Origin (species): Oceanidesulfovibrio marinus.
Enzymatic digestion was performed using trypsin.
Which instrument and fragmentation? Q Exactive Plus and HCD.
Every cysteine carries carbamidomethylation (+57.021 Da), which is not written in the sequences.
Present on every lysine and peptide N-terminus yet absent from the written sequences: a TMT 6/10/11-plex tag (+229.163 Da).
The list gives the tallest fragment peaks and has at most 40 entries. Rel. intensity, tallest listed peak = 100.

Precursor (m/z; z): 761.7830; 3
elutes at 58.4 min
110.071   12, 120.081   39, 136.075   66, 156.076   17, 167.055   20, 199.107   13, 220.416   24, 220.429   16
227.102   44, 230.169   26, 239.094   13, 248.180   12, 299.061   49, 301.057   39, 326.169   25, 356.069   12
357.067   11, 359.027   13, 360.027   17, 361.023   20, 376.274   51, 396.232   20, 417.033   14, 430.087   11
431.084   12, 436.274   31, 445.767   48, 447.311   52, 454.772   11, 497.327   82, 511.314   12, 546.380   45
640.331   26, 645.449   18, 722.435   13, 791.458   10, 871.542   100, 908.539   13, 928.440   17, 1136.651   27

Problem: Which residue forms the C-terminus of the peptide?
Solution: Lysine (K).

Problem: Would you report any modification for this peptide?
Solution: The answer is no.

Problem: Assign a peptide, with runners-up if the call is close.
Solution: GPIPQSVLDYLPEVVAK
Certainty: very high, 99%
Alternatives: none close

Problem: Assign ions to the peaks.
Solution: {"376.274": "y1 +K", "447.311": "y2 +A", "546.380": "y3 +V", "645.449": "y4 +V", "871.542": "y6 +PE", "436.274": "y6++", "497.327": "b3 +GPI", "722.435": "b5 +PQ", "908.539": "b7 +SV", "1136.651": "b9 +LD", "791.458": "b6-H2O", "199.107": "int. PE-CO", "227.102": "int. PE", "326.169": "int. PEV", "640.331": "int. PQSVLD", "136.075": "Imm-Y", "230.169": "cleaved tag"}

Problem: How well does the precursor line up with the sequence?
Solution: The m/z calculates to 761.7837, so the error is -0.9 ppm.